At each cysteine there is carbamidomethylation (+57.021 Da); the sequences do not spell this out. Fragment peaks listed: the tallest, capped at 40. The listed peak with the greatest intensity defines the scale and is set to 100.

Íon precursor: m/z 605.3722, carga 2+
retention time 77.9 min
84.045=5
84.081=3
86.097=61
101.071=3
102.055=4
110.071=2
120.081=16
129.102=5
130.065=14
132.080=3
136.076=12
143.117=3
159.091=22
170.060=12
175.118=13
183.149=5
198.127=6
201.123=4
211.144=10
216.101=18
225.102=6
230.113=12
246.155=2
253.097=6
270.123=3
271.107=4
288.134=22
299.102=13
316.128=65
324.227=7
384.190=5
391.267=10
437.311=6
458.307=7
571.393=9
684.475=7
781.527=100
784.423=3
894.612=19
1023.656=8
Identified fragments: 781.527 y7; 316.128 b2; 86.097 immonium L/I; 288.134 a2; 159.091 immonium W; 894.612 y8; 175.118 y1; 391.267 y7 2+; 211.144 internal-IP; 571.393 y5; 1023.656 y9; 324.227 internal-IPL; 684.475 y6; 458.307 y4; 437.311 internal-IPLI; 183.149 internal-IP-CO; 84.045 immonium E-H2O; 102.055 immonium E; 246.155 y2
Top hit: WEIPLILVAR
Reliability: secure, 99%
PTMs: none
Elemental formula: C59H96N14O13
Mass error: +1.4 ppm
Explained intensity: 71%
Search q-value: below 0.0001
Protein: NAD(P)-binding protein (PTTT1_LOCUS45333, A0A8J9SEI5)
Position in protein: 21-30
Measured neutral mass: 1208.730 Da
Order taken from the database: L7-V8

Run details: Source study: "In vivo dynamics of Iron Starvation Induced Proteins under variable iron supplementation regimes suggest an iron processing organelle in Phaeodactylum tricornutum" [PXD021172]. The biological material was derived from Phaeodactylum tricornutum. Recorded for this sample: material: cells. The digest was prepared with trypsin. Which instrument? Q Exactive Plus.